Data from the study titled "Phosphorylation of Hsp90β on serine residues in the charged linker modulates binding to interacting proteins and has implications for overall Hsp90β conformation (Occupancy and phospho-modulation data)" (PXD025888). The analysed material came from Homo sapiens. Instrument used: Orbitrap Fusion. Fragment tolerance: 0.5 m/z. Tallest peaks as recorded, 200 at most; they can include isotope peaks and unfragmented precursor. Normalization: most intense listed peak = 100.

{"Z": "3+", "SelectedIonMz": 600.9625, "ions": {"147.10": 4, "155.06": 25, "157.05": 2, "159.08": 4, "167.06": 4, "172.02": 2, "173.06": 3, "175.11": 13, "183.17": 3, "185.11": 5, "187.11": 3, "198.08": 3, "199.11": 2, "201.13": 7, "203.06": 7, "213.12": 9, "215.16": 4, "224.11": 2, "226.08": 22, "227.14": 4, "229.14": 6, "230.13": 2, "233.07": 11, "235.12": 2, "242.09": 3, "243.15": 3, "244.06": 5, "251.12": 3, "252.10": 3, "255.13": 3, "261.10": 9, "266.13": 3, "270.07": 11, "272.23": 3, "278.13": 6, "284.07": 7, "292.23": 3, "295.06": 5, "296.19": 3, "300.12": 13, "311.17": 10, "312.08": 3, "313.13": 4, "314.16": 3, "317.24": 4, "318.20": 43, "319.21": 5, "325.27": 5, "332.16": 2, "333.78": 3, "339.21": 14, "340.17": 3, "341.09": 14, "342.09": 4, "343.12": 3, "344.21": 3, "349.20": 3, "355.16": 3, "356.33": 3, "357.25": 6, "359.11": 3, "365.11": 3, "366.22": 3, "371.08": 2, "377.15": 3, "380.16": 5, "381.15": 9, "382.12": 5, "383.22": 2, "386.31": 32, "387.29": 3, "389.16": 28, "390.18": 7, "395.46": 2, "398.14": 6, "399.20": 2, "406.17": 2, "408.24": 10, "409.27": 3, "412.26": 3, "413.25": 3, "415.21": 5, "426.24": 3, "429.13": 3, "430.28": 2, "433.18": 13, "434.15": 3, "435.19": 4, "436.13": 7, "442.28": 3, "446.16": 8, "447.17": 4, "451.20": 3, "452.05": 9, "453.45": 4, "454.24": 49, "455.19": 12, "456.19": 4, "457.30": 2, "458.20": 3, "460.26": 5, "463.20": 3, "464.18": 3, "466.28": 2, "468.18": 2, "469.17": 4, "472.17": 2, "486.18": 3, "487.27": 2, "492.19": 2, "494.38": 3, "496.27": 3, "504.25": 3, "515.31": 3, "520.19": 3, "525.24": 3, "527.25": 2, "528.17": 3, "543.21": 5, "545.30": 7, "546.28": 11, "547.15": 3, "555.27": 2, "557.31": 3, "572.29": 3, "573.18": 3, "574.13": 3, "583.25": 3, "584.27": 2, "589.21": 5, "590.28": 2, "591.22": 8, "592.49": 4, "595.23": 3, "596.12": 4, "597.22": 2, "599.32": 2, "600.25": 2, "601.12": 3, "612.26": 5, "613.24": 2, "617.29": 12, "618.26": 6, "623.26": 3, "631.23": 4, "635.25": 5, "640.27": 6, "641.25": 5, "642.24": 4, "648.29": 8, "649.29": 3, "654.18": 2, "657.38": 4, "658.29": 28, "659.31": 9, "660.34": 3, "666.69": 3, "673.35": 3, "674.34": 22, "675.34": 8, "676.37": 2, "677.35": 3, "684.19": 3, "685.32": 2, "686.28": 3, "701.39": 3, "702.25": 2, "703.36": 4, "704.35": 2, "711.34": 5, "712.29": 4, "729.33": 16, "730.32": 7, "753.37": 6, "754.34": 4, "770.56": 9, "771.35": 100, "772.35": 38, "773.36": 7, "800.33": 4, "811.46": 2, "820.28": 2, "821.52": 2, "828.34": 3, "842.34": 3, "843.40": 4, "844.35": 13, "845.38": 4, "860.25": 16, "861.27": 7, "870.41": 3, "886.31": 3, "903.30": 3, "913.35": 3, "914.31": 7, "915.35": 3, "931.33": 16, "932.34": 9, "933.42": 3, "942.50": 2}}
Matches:
* MAPYQGPDAVPGALDYK[Label:13C(6)15N(2)] (almost certain, 99%)
Error: +0.7 ppm | Matched intensity: 33% | Cleavages seen: 13 of 16 | Protein: Alpha-actinin-4 (ACTN4, O43707) | Location: 883-899 | Protein's organism: Homo sapiens
Interpreted peaks: y(7) = 771.35, y(2) = 318.20, y(7) iso1 = 772.35, y(7)²⁺ = 386.31, y(1) = 155.06, y(6) = 674.34, b(9) = 931.33, b(8) = 860.25, y(3) = 433.18, b(3) = 300.12, a(2) = 175.11, y(5) = 617.29, y(4) = 546.28, b(9) iso1 = 932.34, y(6) iso1 = 675.34, b(5) = 591.22, b(8) iso1 = 861.27, b(2) = 203.06, y(5) iso1 = 618.26, b(4) = 463.20, y(3) iso1 = 434.15, y(4) iso1 = 547.15, y(8) = 870.41